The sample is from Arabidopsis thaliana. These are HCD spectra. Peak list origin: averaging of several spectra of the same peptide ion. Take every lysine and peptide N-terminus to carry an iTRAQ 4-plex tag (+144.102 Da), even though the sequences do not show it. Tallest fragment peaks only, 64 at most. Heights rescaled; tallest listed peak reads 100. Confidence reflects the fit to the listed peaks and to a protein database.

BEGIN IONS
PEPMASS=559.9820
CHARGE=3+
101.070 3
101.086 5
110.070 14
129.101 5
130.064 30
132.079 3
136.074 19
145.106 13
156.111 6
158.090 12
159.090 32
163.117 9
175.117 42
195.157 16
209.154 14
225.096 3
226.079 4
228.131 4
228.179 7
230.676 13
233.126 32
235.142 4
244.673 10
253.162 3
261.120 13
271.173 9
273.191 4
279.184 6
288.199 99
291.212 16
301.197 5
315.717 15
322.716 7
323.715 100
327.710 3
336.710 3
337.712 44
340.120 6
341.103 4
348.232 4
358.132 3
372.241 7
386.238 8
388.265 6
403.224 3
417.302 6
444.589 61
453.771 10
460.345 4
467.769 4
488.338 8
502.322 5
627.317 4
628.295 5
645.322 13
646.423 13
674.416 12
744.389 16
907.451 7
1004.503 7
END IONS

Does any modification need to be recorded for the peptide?
No.

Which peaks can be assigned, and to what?
mz,ion
175.117,y1
288.199,y2
403.224,y3
645.322,y5
744.389,y6
907.451,y7
1004.503,y8
417.302,b1
209.154,b1++
488.338,b2
244.673,b2++
674.416,b3
337.712,b3++
386.238,b4++
467.769,b5++
158.090,y1-NH3
271.173,y2-NH3
627.317,y5-H2O
628.295,y5-NH3
460.345,a2
646.423,a3
228.131,VQ internal
233.126,PY-CO internal
261.120,PY internal
358.132,QND internal
101.070,imm(Q)
136.074,imm(Y)
159.090,imm(W)
145.106,whole tag

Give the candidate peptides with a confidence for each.
KAWPYVQNDLR
P(correct): 0.99